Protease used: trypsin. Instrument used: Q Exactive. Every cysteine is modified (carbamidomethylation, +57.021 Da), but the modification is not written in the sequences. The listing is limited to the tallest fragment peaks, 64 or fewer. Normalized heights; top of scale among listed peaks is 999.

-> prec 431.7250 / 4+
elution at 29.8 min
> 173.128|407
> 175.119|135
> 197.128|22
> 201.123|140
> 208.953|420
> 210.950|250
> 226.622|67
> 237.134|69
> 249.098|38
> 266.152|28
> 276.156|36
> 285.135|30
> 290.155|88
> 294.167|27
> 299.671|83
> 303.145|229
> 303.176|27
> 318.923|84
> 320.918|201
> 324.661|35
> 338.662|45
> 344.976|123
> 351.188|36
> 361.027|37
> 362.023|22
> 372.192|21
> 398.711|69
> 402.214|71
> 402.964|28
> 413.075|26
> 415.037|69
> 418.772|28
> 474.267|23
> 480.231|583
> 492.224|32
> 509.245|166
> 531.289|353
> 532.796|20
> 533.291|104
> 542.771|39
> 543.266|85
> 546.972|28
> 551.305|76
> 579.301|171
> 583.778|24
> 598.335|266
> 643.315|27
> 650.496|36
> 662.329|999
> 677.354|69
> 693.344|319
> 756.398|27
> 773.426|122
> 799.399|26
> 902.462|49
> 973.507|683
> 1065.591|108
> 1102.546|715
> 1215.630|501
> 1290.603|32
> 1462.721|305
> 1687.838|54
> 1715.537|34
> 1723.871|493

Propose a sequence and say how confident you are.
DKQHLEAELERAER
Estimated confidence: 99%
Other possibilities: none close

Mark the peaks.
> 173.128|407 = n/a
> 175.119|135 = y1
> 197.128|22 = n/a
> 201.123|140 = n/a
> 208.953|420 = n/a
> 210.950|250 = n/a
> 226.622|67 = n/a
> 237.134|69 = n/a
> 249.098|38 = n/a
> 266.152|28 = y4(2+)
> 276.156|36 = n/a
> 285.135|30 = n/a
> 290.155|88 = n/a
> 294.167|27 = n/a
> 299.671|83 = n/a
> 303.145|229 = n/a
> 303.176|27 = n/a
> 318.923|84 = n/a
> 320.918|201 = n/a
> 324.661|35 = n/a
> 338.662|45 = n/a
> 344.976|123 = n/a
> 351.188|36 = n/a
> 361.027|37 = n/a
> 362.023|22 = n/a
> 372.192|21 = b3
> 398.711|69 = n/a
> 402.214|71 = n/a
> 402.964|28 = y13(4+)
> 413.075|26 = n/a
> 415.037|69 = n/a
> 418.772|28 = n/a
> 474.267|23 = n/a
> 480.231|583 = n/a
> 492.224|32 = b4-NH3
> 509.245|166 = b4
> 531.289|353 = n/a
> 532.796|20 = n/a
> 533.291|104 = n/a
> 542.771|39 = y9-H2O(2+)
> 543.266|85 = y9-NH3(2+)
> 546.972|28 = n/a
> 551.305|76 = n/a
> 579.301|171 = n/a
> 583.778|24 = n/a
> 598.335|266 = n/a
> 643.315|27 = y5-NH3
> 650.496|36 = n/a
> 662.329|999 = n/a
> 677.354|69 = n/a
> 693.344|319 = n/a
> 756.398|27 = y6-NH3
> 773.426|122 = y6
> 799.399|26 = n/a
> 902.462|49 = y7
> 973.507|683 = y8
> 1065.591|108 = n/a
> 1102.546|715 = y9
> 1215.630|501 = y10
> 1290.603|32 = n/a
> 1462.721|305 = y12-H2O
> 1687.838|54 = n/a
> 1715.537|34 = n/a
> 1723.871|493 = prec